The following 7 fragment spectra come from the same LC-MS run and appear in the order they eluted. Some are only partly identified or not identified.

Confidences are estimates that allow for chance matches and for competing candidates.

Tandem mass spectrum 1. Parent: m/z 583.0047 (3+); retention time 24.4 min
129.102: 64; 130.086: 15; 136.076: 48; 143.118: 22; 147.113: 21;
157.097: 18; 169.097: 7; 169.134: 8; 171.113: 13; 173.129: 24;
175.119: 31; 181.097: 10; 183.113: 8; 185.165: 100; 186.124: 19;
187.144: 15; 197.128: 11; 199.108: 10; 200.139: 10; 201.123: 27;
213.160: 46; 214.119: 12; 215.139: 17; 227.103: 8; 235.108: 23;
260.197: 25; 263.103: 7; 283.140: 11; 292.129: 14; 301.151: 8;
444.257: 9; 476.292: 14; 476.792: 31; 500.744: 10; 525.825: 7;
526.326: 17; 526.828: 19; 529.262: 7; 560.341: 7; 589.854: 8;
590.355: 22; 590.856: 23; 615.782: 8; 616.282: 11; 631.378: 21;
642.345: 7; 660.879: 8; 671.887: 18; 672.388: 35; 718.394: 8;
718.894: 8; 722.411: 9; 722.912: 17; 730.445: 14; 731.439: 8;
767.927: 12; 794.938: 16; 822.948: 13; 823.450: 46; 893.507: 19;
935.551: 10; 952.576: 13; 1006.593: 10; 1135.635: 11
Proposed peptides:
- VLVDGKEIYVAK[Carbamidomethyl]DLK (prob. 0.65)
- VLVDGKEIYVAKD[Carbamidomethyl]LK (prob. 0.10)
Neutral mass: 1745.992 Da
Labelled peaks, taking the likeliest candidate:
129.102: 64 "y1-H2O"; 130.086: 15 "y1-NH3"; 136.076: 48 "immonium Y"; 143.118: 22 "?"; 147.113: 21 "y1";
157.097: 18 "?"; 169.097: 7 "?"; 169.134: 8 "?"; 171.113: 13 "?"; 173.129: 24 "?";
175.119: 31 "?"; 181.097: 10 "?"; 183.113: 8 "?"; 185.165: 100 "a2"; 186.124: 19 "?";
187.144: 15 "?"; 197.128: 11 "?"; 199.108: 10 "?"; 200.139: 10 "?"; 201.123: 27 "?";
213.160: 46 "b2"; 214.119: 12 "?"; 215.139: 17 "?"; 227.103: 8 "?"; 235.108: 23 "?";
260.197: 25 "y2"; 263.103: 7 "?"; 283.140: 11 "?"; 292.129: 14 "?"; 301.151: 8 "internal DGK";
444.257: 9 "?"; 476.292: 14 "?"; 476.792: 31 "?"; 500.744: 10 "?"; 525.825: 7 "?";
526.326: 17 "?"; 526.828: 19 "?"; 529.262: 7 "?"; 560.341: 7 "y4"; 589.854: 8 "?";
590.355: 22 "?"; 590.856: 23 "?"; 615.782: 8 "?"; 616.282: 11 "?"; 631.378: 21 "y5";
642.345: 7 "?"; 660.879: 8 "y11++"; 671.887: 18 "?"; 672.388: 35 "?"; 718.394: 8 "y12++";
718.894: 8 "y12++ M+1"; 722.411: 9 "?"; 722.912: 17 "?"; 730.445: 14 "y6"; 731.439: 8 "?";
767.927: 12 "y13++"; 794.938: 16 "?"; 822.948: 13 "?"; 823.450: 46 "?"; 893.507: 19 "y7";
935.551: 10 "?"; 952.576: 13 "?"; 1006.593: 10 "y8"; 1135.635: 11 "y9"

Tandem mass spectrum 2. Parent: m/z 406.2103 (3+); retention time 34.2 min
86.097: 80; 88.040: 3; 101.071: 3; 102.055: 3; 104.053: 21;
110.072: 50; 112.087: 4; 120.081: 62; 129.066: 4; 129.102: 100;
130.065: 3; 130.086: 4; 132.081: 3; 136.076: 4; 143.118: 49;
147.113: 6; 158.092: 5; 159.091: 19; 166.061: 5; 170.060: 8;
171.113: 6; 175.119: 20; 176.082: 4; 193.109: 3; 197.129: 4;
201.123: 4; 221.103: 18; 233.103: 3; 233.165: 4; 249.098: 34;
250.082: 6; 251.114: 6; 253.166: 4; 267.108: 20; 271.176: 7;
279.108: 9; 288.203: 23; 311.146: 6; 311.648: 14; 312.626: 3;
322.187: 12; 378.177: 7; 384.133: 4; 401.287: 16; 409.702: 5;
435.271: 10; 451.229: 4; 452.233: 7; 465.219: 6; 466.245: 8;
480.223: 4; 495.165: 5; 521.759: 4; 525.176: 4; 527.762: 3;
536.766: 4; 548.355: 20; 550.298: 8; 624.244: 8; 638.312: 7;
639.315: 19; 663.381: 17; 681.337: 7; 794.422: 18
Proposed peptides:
- [Carbamidomethyl]-VEHMDFIRI (prob. 0.60)
- VE[Carbamidomethyl]HMDFIRI (prob. 0.05)
Neutral mass: 1215.609 Da
Labelled peaks, taking the likeliest candidate:
86.097: 80 "immonium L/I"; 88.040: 3 "immonium D"; 101.071: 3 "?"; 102.055: 3 "immonium E"; 104.053: 21 "immonium M";
110.072: 50 "immonium H"; 112.087: 4 "immonium R-NH3"; 120.081: 62 "immonium F"; 129.066: 4 "?"; 129.102: 100 "a1";
130.065: 3 "?"; 130.086: 4 "?"; 132.081: 3 "?"; 136.076: 4 "?"; 143.118: 49 "?";
147.113: 6 "?"; 158.092: 5 "?"; 159.091: 19 "?"; 166.061: 5 "?"; 170.060: 8 "?";
171.113: 6 "?"; 175.119: 20 "?"; 176.082: 4 "?"; 193.109: 3 "?"; 197.129: 4 "?";
201.123: 4 "?"; 221.103: 18 "?"; 233.103: 3 "?"; 233.165: 4 "?"; 249.098: 34 "internal EH-H2O";
250.082: 6 "?"; 251.114: 6 "?"; 253.166: 4 "?"; 267.108: 20 "internal EH"; 271.176: 7 "y2-NH3";
279.108: 9 "?"; 288.203: 23 "y2"; 311.146: 6 "?"; 311.648: 14 "?"; 312.626: 3 "?";
322.187: 12 "?"; 378.177: 7 "?"; 384.133: 4 "internal HMD"; 401.287: 16 "y3"; 409.702: 5 "?";
435.271: 10 "?"; 451.229: 4 "?"; 452.233: 7 "?"; 465.219: 6 "?"; 466.245: 8 "y7++";
480.223: 4 "?"; 495.165: 5 "?"; 521.759: 4 "y8-H2O++"; 525.176: 4 "?"; 527.762: 3 "?";
536.766: 4 "?"; 548.355: 20 "y4"; 550.298: 8 "?"; 624.244: 8 "?"; 638.312: 7 "?";
639.315: 19 "?"; 663.381: 17 "y5"; 681.337: 7 "?"; 794.422: 18 "y6"

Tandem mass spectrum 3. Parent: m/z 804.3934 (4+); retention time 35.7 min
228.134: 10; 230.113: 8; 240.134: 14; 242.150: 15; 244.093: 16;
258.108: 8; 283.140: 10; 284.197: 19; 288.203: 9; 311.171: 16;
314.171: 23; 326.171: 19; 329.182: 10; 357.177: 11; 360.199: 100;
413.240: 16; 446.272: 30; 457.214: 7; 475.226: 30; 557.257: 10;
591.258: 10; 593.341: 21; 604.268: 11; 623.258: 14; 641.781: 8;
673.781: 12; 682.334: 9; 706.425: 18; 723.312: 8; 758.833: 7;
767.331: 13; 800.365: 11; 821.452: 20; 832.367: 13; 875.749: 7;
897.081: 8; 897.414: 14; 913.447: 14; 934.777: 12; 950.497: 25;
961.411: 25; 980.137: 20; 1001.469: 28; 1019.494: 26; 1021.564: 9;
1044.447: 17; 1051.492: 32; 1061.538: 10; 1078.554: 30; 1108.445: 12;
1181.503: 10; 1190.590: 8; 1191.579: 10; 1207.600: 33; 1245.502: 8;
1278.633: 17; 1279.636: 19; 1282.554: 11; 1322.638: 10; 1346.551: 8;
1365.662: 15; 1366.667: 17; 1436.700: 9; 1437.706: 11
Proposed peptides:
- VIAELNESEKPDLIFAVTHM[Oxidation]GHYEN[Deamidated]GQR (prob. 0.98)
Chemical formula: C140H216N38O47S
Matched intensity: 53%
From protein: 5'-nucleotidase (nutA, B6EHI5)
Taxon: Aliivibrio salmonicida
Neutral mass: 3213.544 Da
Stretches of unproven order: V1-I2, N6-K10, P11-I14, G21-H22, G26-R28
Labelled peaks:
228.134: 10 "?"; 230.113: 8 "?"; 240.134: 14 "?"; 242.150: 15 "?"; 244.093: 16 "?";
258.108: 8 "?"; 283.140: 10 "?"; 284.197: 19 "b3"; 288.203: 9 "?"; 311.171: 16 "?";
314.171: 23 "internal IAE"; 326.171: 19 "internal PDL"; 329.182: 10 "?"; 357.177: 11 "internal ELN"; 360.199: 100 "y3";
413.240: 16 "b4"; 446.272: 30 "?"; 457.214: 7 "y4-H2O"; 475.226: 30 "y4"; 557.257: 10 "?";
591.258: 10 "y10-CH4SO++"; 593.341: 21 "?"; 604.268: 11 "y5"; 623.258: 14 "y10++"; 641.781: 8 "y11-CH4SO++";
673.781: 12 "y11++"; 682.334: 9 "?"; 706.425: 18 "?"; 723.312: 8 "y12++"; 758.833: 7 "y13++";
767.331: 13 "y6"; 800.365: 11 "y14-CH4SO++"; 821.452: 20 "?"; 832.367: 13 "y14++"; 875.749: 7 "?";
897.081: 8 "y23+++"; 897.414: 14 "y23+++ M+1"; 913.447: 14 "?"; 934.777: 12 "y24+++"; 950.497: 25 "?";
961.411: 25 "y8"; 980.137: 20 "?"; 1001.469: 28 "y26+++"; 1019.494: 26 "y18-CH4SO++"; 1021.564: 9 "?";
1044.447: 17 "y9-CH4SO"; 1051.492: 32 "y18++"; 1061.538: 10 "?"; 1078.554: 30 "?"; 1108.445: 12 "y9";
1181.503: 10 "y10-CH4SO"; 1190.590: 8 "?"; 1191.579: 10 "?"; 1207.600: 33 "?"; 1245.502: 8 "y10";
1278.633: 17 "?"; 1279.636: 19 "?"; 1282.554: 11 "y11-CH4SO"; 1322.638: 10 "?"; 1346.551: 8 "y11";
1365.662: 15 "?"; 1366.667: 17 "?"; 1436.700: 9 "?"; 1437.706: 11 "?"

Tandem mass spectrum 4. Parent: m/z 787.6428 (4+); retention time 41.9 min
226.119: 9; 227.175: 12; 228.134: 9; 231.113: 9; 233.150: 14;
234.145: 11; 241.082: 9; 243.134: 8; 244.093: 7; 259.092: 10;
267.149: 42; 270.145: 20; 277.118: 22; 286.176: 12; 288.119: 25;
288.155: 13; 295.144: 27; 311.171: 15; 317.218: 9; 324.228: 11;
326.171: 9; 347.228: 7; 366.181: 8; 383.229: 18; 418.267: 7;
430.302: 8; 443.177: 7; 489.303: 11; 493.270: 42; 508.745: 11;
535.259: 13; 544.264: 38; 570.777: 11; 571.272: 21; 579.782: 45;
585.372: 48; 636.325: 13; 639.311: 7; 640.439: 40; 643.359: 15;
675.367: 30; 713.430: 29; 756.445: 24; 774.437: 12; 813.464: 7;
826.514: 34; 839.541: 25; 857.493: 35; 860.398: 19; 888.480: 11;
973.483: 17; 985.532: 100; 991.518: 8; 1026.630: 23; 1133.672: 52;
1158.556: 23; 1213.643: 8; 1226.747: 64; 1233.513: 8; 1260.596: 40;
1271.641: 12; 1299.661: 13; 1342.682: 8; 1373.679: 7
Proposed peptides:
- LREMLLTPTEDKPEVVEKIEEENEEF picked at isotope +1 (prob. 0.60)
Neutral mass: 3146.542 Da (M+1 peak)
Labelled peaks:
226.119: 9 "?"; 227.175: 12 "?"; 228.134: 9 "?"; 231.113: 9 "?"; 233.150: 14 "?";
234.145: 11 "?"; 241.082: 9 "?"; 243.134: 8 "?"; 244.093: 7 "?"; 259.092: 10 "?";
267.149: 42 "?"; 270.145: 20 "?"; 277.118: 22 "y2-H2O"; 286.176: 12 "?"; 288.119: 25 "?";
288.155: 13 "?"; 295.144: 27 "?"; 311.171: 15 "?"; 317.218: 9 "?"; 324.228: 11 "?";
326.171: 9 "?"; 347.228: 7 "?"; 366.181: 8 "?"; 383.229: 18 "?"; 418.267: 7 "?";
430.302: 8 "?"; 443.177: 7 "?"; 489.303: 11 "?"; 493.270: 42 "?"; 508.745: 11 "?";
535.259: 13 "?"; 544.264: 38 "?"; 570.777: 11 "?"; 571.272: 21 "?"; 579.782: 45 "?";
585.372: 48 "?"; 636.325: 13 "?"; 639.311: 7 "?"; 640.439: 40 "?"; 643.359: 15 "b5";
675.367: 30 "?"; 713.430: 29 "?"; 756.445: 24 "b6"; 774.437: 12 "?"; 813.464: 7 "?";
826.514: 34 "?"; 839.541: 25 "?"; 857.493: 35 "b7"; 860.398: 19 "y14++"; 888.480: 11 "?";
973.483: 17 "?"; 985.532: 100 "?"; 991.518: 8 "?"; 1026.630: 23 "?"; 1133.672: 52 "?";
1158.556: 23 "?"; 1213.643: 8 "?"; 1226.747: 64 "?"; 1233.513: 8 "?"; 1260.596: 40 "?";
1271.641: 12 "?"; 1299.661: 13 "b11"; 1342.682: 8 "?"; 1373.679: 7 "?"

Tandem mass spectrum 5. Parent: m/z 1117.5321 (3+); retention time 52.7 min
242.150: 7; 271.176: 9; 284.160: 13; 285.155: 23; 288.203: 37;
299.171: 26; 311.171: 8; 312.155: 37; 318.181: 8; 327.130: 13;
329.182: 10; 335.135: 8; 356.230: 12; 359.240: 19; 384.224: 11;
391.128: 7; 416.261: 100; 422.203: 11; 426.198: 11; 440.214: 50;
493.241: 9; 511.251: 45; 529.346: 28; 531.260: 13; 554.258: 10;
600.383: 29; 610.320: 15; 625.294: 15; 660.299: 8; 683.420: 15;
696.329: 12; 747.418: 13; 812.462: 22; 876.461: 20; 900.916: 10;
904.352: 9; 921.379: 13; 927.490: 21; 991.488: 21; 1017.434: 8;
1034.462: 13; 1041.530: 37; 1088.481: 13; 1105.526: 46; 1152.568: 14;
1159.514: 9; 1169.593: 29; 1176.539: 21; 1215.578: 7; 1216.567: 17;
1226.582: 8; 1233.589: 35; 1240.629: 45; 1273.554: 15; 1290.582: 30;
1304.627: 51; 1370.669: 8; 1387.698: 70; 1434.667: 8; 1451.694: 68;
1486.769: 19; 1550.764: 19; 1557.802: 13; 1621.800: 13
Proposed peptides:
- GLNVM[Dioxidation]ENMLAANPDVQAVFAQNDEM[Oxidation]ALGALR (prob. 0.50)
- GLNVMENM[Dioxidation]LAANPDVQAVFAQNDEM[Oxidation]ALGALR (prob. 0.40)
From protein: Autoinducer 2-binding periplasmic protein LuxP (rbsB, B6EKG9)
Taxon: Aliivibrio salmonicida
Neutral mass: 3349.574 Da
Labelled peaks, taking the likeliest candidate:
242.150: 7 "internal ALG"; 271.176: 9 "y2-NH3"; 284.160: 13 "?"; 285.155: 23 "b3"; 288.203: 37 "y2";
299.171: 26 "internal VQA"; 311.171: 8 "?"; 312.155: 37 "internal PDV"; 318.181: 8 "internal AVF"; 327.130: 13 "internal NPD";
329.182: 10 "?"; 335.135: 8 "?"; 356.230: 12 "a4"; 359.240: 19 "y3"; 384.224: 11 "b4";
391.128: 7 "?"; 416.261: 100 "y4"; 422.203: 11 "?"; 426.198: 11 "internal NPDV"; 440.214: 50 "internal PDVQ";
493.241: 9 "?"; 511.251: 45 "internal PDVQA"; 529.346: 28 "y5"; 531.260: 13 "?"; 554.258: 10 "?";
600.383: 29 "y6"; 610.320: 15 "internal PDVQAV"; 625.294: 15 "?"; 660.299: 8 "?"; 683.420: 15 "y7-CH4SO";
696.329: 12 "?"; 747.418: 13 "y7"; 812.462: 22 "y8-CH4SO"; 876.461: 20 "y8"; 900.916: 10 "?";
904.352: 9 "b8-NH3"; 921.379: 13 "b8"; 927.490: 21 "y9-CH4SO"; 991.488: 21 "y9"; 1017.434: 8 "b9-NH3";
1034.462: 13 "b9"; 1041.530: 37 "y10-CH4SO"; 1088.481: 13 "b10-NH3"; 1105.526: 46 "y10"; 1152.568: 14 "?";
1159.514: 9 "b11-NH3"; 1169.593: 29 "y11-CH4SO"; 1176.539: 21 "b11"; 1215.578: 7 "y11-H2O"; 1216.567: 17 "y11-NH3";
1226.582: 8 "?"; 1233.589: 35 "y11"; 1240.629: 45 "y12-CH4SO"; 1273.554: 15 "b12-NH3"; 1290.582: 30 "b12";
1304.627: 51 "y12"; 1370.669: 8 "?"; 1387.698: 70 "y13-CH4SO"; 1434.667: 8 "y13-NH3"; 1451.694: 68 "y13";
1486.769: 19 "y14-CH4SO"; 1550.764: 19 "y14"; 1557.802: 13 "y15-CH4SO"; 1621.800: 13 "y15"

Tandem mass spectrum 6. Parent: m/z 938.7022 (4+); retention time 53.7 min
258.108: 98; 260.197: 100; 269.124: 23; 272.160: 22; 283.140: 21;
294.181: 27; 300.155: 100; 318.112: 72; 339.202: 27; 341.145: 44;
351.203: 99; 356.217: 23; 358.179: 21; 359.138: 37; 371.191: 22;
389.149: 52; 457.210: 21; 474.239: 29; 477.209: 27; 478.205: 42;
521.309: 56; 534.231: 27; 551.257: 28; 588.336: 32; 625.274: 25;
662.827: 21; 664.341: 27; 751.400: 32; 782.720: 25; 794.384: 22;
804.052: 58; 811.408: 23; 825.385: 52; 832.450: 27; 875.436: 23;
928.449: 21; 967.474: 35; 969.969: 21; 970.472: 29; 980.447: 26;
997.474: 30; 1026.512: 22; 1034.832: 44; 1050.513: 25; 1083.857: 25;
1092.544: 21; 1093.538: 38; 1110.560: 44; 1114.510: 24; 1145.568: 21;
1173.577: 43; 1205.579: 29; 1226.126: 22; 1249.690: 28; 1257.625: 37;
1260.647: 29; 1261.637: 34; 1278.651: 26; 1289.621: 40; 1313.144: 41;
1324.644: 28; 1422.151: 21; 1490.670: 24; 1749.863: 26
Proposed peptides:
- MGEALFPQDHPYSWQTIGYVEDLDRVDVNDLK picked at isotope +1 (prob. 0.90)
Chemical formula: C168H248N42O54S
Matched intensity: 18%
From protein: Exported pepdidase, putative zinc protease (VSAL_I0642, B6EGB2)
Taxon: Aliivibrio salmonicida
Neutral mass: 3750.780 Da (M+1 peak)
Stretches of unproven order: M1-E3, P7-H10, P11-I17, G18-D27, V28-D30, L31-K32
Labelled peaks:
258.108: 98 "?"; 260.197: 100 "y2"; 269.124: 23 "?"; 272.160: 22 "?"; 283.140: 21 "?";
294.181: 27 "?"; 300.155: 100 "?"; 318.112: 72 "b3"; 339.202: 27 "?"; 341.145: 44 "?";
351.203: 99 "?"; 356.217: 23 "?"; 358.179: 21 "?"; 359.138: 37 "?"; 371.191: 22 "?";
389.149: 52 "b4"; 457.210: 21 "?"; 474.239: 29 "?"; 477.209: 27 "?"; 478.205: 42 "?";
521.309: 56 "?"; 534.231: 27 "?"; 551.257: 28 "?"; 588.336: 32 "y5"; 625.274: 25 "?";
662.827: 21 "?"; 664.341: 27 "?"; 751.400: 32 "?"; 782.720: 25 "?"; 794.384: 22 "?";
804.052: 58 "?"; 811.408: 23 "?"; 825.385: 52 "?"; 832.450: 27 "?"; 875.436: 23 "y15++";
928.449: 21 "?"; 967.474: 35 "?"; 969.969: 21 "?"; 970.472: 29 "?"; 980.447: 26 "?";
997.474: 30 "?"; 1026.512: 22 "?"; 1034.832: 44 "y26+++"; 1050.513: 25 "?"; 1083.857: 25 "y27+++";
1092.544: 21 "?"; 1093.538: 38 "?"; 1110.560: 44 "?"; 1114.510: 24 "?"; 1145.568: 21 "?";
1173.577: 43 "?"; 1205.579: 29 "?"; 1226.126: 22 "?"; 1249.690: 28 "?"; 1257.625: 37 "?";
1260.647: 29 "?"; 1261.637: 34 "?"; 1278.651: 26 "?"; 1289.621: 40 "?"; 1313.144: 41 "y22++";
1324.644: 28 "?"; 1422.151: 21 "?"; 1490.670: 24 "?"; 1749.863: 26 "y15"

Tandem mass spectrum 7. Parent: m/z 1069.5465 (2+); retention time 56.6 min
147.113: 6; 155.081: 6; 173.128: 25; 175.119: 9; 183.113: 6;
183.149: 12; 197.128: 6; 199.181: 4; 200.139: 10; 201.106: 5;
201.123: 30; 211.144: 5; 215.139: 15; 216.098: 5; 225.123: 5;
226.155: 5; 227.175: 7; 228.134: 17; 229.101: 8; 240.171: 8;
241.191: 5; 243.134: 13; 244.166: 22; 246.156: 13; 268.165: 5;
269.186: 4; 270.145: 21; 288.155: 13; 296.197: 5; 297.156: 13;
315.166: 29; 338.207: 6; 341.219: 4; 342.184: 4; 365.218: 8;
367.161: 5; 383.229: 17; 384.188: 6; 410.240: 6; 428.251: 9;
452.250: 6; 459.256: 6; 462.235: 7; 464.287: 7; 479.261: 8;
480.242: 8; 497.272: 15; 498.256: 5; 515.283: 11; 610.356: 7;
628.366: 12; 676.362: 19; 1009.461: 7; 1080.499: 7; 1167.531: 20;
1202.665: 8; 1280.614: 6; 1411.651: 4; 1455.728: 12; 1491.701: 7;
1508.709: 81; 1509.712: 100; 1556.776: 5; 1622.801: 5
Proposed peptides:
- SISLNIPMISASMDTVTEAR picked at isotope +2 (prob. 0.99)
Chemical formula: C89H154N24O32S2
Matched intensity: 70%
From protein: Inosine-5'-monophosphate dehydrogenase (guaB, B6EGZ5)
Taxon: Aliivibrio salmonicida
Neutral mass: 2137.078 Da (M+2 peak)
Stretches of unproven order: S1-I2, L4-N5, S12-D14, T15-E18
Labelled peaks:
147.113: 6 "?"; 155.081: 6 "?"; 173.128: 25 "a2"; 175.119: 9 "y1"; 183.113: 6 "b2-H2O";
183.149: 12 "internal IP-CO"; 197.128: 6 "?"; 199.181: 4 "?"; 200.139: 10 "internal LN-CO"; 201.106: 5 "internal PM-CO";
201.123: 30 "b2"; 211.144: 5 "internal IP"; 215.139: 15 "?"; 216.098: 5 "?"; 225.123: 5 "?";
226.155: 5 "?"; 227.175: 7 "?"; 228.134: 17 "internal LN"; 229.101: 8 "internal PM"; 240.171: 8 "?";
241.191: 5 "?"; 243.134: 13 "?"; 244.166: 22 "?"; 246.156: 13 "y2"; 268.165: 5 "?";
269.186: 4 "?"; 270.145: 21 "b3-H2O"; 288.155: 13 "b3"; 296.197: 5 "?"; 297.156: 13 "internal SLN-H2O";
315.166: 29 "internal SLN"; 338.207: 6 "?"; 341.219: 4 "internal LNI"; 342.184: 4 "internal IPM"; 365.218: 8 "?";
367.161: 5 "?"; 383.229: 17 "b4-H2O"; 384.188: 6 "?"; 410.240: 6 "?"; 428.251: 9 "internal ISLN";
452.250: 6 "?"; 459.256: 6 "?"; 462.235: 7 "?"; 464.287: 7 "?"; 479.261: 8 "?";
480.242: 8 "?"; 497.272: 15 "b5-H2O"; 498.256: 5 "b5-NH3"; 515.283: 11 "b5"; 610.356: 7 "b6-H2O";
628.366: 12 "b6"; 676.362: 19 "y6"; 1009.461: 7 "y9"; 1080.499: 7 "y10"; 1167.531: 20 "y11";
1202.665: 8 "?"; 1280.614: 6 "y12"; 1411.651: 4 "y13"; 1455.728: 12 "?"; 1491.701: 7 "?";
1508.709: 81 "y14"; 1509.712: 100 "y14 M+1"; 1556.776: 5 "?"; 1622.801: 5 "?"

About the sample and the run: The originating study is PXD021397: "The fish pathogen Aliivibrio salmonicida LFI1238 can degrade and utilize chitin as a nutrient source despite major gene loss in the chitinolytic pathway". The sample was taken from Aliivibrio salmonicida LFI1238. The sample: strain: LFI1238; medium: minimal medium with 1% beta-chitin as sole carbon source; time: mid-exponential phase. Enzymatic digestion was performed using trypsin. Measured on Q Exactive (HCD).